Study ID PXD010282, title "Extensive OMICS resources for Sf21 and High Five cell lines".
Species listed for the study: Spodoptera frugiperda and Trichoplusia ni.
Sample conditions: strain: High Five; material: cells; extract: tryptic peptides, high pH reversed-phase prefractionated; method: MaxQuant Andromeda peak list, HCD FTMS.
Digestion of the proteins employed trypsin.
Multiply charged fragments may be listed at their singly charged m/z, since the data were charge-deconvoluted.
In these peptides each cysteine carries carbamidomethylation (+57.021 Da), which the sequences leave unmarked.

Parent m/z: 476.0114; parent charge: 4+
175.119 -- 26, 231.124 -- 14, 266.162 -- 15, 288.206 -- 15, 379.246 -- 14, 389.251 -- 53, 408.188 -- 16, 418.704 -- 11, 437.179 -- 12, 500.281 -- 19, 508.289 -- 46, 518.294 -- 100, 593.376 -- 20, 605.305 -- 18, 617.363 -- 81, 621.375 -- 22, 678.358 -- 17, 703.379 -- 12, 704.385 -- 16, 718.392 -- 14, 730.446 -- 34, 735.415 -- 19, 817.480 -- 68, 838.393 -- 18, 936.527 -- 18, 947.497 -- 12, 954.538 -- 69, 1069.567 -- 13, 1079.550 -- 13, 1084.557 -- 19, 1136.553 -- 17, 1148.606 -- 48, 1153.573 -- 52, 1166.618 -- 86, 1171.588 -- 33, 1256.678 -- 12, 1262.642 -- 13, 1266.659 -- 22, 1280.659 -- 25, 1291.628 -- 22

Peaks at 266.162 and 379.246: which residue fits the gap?
The gap amounts to 113.084; the matching residue is leucine or isoleucine (L/I) at residue mass 113.084.

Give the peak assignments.
175.119 y1 +R | 288.206 y2 +L | 389.251 y3 +T | 518.294 y4 +E | 617.363 y5 +V | 730.446 y6 +I | 817.480 y7 +S | 954.538 y8 +H | 1069.567 y9 +D | 1166.618 y10 +P | 1280.659 y11 +N | 266.162 b2 +KH | 379.246 b3 +L | 508.289 b4 +E | 621.375 b5 +I | 735.415 b6 +N | 947.497 b8 +PD | 1084.557 b9 +H | 1171.588 b10 +S | 500.281 y4-H2O | 936.527 y8-H2O | 1148.606 y10-H2O | 1262.642 y11-H2O | 718.392 b6-NH3 | 1153.573 b10-H2O | 1266.659 b11-H2O | 593.376 a5 | 437.179 PDHS internal

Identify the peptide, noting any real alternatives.
1. KHLEINPDHSIVETLR [confident]

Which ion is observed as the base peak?
The peak at m/z 518.294 is the ion y4, which here means the last 4 residues (ETLR), charge 1+.

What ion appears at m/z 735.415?
m/z 735.415: b6, the first 6 residues (KHLEIN), charge 1+.

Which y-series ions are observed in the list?
y1, y2, y3, y4, y5, y6, y7, y8, y9, y10 and y11.

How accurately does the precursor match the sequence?
Referenced to the computed m/z of 476.0114, the error is -0.1 ppm.